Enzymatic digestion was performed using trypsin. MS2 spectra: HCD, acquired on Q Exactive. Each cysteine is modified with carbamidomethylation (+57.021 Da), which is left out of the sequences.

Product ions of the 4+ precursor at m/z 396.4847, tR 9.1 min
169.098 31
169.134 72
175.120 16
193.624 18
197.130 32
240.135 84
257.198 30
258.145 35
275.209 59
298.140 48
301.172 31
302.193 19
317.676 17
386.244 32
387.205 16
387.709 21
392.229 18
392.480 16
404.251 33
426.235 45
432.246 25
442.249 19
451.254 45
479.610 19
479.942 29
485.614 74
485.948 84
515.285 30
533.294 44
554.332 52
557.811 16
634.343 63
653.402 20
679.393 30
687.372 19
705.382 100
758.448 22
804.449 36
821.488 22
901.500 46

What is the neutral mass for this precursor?
Mass (neutral) 1581.910 Da, computed as (m/z − 1.00728) × 4.

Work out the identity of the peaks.
275.209 -> y2 +KK; 404.251 -> y3 +E; 533.294 -> y4 +E; 634.343 -> y5 +T; 317.676 -> y5^2; 705.382 -> y6 +A; 804.449 -> y7 +V; 901.500 -> y8 +P; 451.254 -> y8^2; 301.172 -> y8^3; 679.393 -> y12^2; 485.614 -> y13^3 +P; 426.235 -> b4; 554.332 -> b5 +K; 479.610 -> b13^3; 257.198 -> y2-H2O; 386.244 -> y3-H2O; 193.624 -> y3-H2O^2; 515.285 -> y4-H2O; 258.145 -> y4-H2O^2; 687.372 -> y6-H2O; 442.249 -> y8-H2O^2; 392.229 -> precursor-NH3^4; 169.098 -> internal PA; 169.134 -> internal PV-CO; 197.130 -> internal PV; 298.140 -> internal PAE; 392.480 -> precursor-NH3^4 13C; 479.942 -> b13^3 13C; 485.948 -> y13^3 13C

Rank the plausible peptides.
KPAEKKPVATEEKK (0.99)

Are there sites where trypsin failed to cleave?
Yes; the enzyme missed 2, after K5 and K13.

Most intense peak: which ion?
You are looking at y6 at m/z 705.382, which corresponds to the last 6 residues (ATEEKK), charge 1+.

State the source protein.
Histone H2B (LOC104245889, A0A1U7Y9V8, Nicotiana sylvestris), residues 8 to 21 (other genes whose proteins hold it: 5).

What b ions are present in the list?
b4, b5 and b13.